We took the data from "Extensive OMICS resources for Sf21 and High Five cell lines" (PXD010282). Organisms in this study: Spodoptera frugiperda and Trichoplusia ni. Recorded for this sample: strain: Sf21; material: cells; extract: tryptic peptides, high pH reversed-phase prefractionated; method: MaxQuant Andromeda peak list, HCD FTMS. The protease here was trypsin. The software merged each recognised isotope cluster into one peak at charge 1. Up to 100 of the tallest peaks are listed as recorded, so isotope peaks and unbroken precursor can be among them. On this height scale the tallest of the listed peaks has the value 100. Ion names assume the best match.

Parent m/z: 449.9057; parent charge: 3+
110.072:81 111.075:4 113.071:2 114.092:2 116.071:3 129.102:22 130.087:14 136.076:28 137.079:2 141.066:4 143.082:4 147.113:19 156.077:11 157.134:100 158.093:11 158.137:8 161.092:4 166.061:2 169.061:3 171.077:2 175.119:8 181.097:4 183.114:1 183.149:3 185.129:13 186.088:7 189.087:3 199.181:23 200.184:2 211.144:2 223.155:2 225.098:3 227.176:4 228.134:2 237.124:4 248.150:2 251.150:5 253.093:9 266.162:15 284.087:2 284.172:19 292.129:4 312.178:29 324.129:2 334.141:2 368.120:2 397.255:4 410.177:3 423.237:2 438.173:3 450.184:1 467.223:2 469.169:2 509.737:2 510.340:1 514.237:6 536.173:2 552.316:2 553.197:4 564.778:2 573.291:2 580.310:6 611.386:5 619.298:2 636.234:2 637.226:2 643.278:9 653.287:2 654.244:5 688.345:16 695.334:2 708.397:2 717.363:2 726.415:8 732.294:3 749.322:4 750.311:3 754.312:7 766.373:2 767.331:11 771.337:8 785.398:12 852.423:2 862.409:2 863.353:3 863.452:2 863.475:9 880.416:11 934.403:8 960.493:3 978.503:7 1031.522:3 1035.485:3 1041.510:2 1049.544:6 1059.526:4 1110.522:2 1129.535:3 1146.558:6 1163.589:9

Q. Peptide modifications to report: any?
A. No reportable modification.

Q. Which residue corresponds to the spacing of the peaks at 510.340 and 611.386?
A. The two peaks differ by 101.046; this matches threonine (T), residue mass 101.048.

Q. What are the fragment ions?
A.
m/z 110.07: immonium H
m/z 111.08: immonium H iso1
m/z 129.10: y(1)-H2O
m/z 130.09: y(1)-NH3
m/z 147.11: y(1)
m/z 157.13: a(2)
m/z 158.09: int(NA-CO)
m/z 158.14: a(2) iso1
m/z 185.13: b(2)
m/z 186.09: int(NA)
m/z 199.18: int(LL-CO)
m/z 200.18: int(LL-CO) iso1
m/z 223.16: int(LH-CO)
m/z 225.10: int(DH-CO)
m/z 227.18: int(LL)
m/z 228.13: int(IN)
m/z 251.15: int(LH)
m/z 253.09: int(DH)
m/z 266.16: y(2)-H2O
m/z 284.17: y(2)
m/z 324.13: int(ADH)
m/z 368.12: int(DHD)
m/z 397.26: y(3)
m/z 423.24: y(7)-H2O²⁺
m/z 438.17: int(NADH)
m/z 467.22: b(5)-H2O
m/z 469.17: int(DHDT)
m/z 510.34: y(4)
m/z 573.29: y(10)-H2O²⁺
m/z 611.39: y(5)
m/z 726.42: y(6)
m/z 863.48: y(7)
m/z 960.49: y(8)-H2O
m/z 978.50: y(8)
m/z 1031.52: y(9)-H2O
m/z 1049.54: y(9)
m/z 1146.56: y(10)-NH3
m/z 1163.59: y(10)

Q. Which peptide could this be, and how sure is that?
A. AINADHDTLLHK, secure